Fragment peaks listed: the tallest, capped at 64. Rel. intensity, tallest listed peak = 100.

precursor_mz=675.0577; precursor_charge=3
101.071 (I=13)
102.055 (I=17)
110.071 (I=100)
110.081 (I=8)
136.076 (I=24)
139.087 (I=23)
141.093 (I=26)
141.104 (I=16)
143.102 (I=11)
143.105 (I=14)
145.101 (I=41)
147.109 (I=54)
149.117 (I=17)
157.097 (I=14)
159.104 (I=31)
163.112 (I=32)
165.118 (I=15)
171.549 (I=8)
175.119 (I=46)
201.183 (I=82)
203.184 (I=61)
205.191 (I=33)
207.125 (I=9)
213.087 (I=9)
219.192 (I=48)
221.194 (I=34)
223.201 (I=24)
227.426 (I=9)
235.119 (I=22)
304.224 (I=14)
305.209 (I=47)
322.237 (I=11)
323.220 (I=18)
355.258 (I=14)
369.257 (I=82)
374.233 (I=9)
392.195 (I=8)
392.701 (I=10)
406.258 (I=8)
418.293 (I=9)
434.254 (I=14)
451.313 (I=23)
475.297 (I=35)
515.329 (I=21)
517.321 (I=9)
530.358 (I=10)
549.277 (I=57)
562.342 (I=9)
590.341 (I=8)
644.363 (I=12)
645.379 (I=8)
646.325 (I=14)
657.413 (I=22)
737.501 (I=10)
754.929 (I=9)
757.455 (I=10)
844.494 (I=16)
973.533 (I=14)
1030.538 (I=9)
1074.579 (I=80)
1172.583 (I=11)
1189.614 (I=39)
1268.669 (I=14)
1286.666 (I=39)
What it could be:
#1 [iTRAQ8plex]-K[iTRAQ8plex]PN[Deamidated]TESLELQVR (confident, 99%)
Calculated monoisotopic mass: 2022.1571 Da
Matched intensity: 33%
Bond coverage: 9 of 11
Measured neutral mass: 2022.151 Da
Stretches of unproven order: L9-V11
Annotated peaks: [(369.257, "b1(2+)"), (1074.579, "y9"), (305.209, "whole tag"), (175.119, "y1"), (1189.614, "y10"), (1286.666, "y11"), (475.297, "b3(2+)"), (515.329, "y4"), (102.055, "imm. E"), (844.494, "y7"), (973.533, "y8"), (1268.669, "y11-18"), (101.071, "imm. Q"), (644.363, "y5"), (1172.583, "y10-17"), (737.501, "b1"), (757.455, "y6"), (754.929, "b8(2+)"), (590.341, "b5(2+)")]

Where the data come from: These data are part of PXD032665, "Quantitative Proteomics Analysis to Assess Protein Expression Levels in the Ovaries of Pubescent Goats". organism=Capra hircus. Sample conditions: strain: Anhui white goat; material: ovary; itraq mix: prepubertal and pubertal ovaries. Peptides were produced with trypsin as the protease. The mass spectrometer was Q Exactive HF.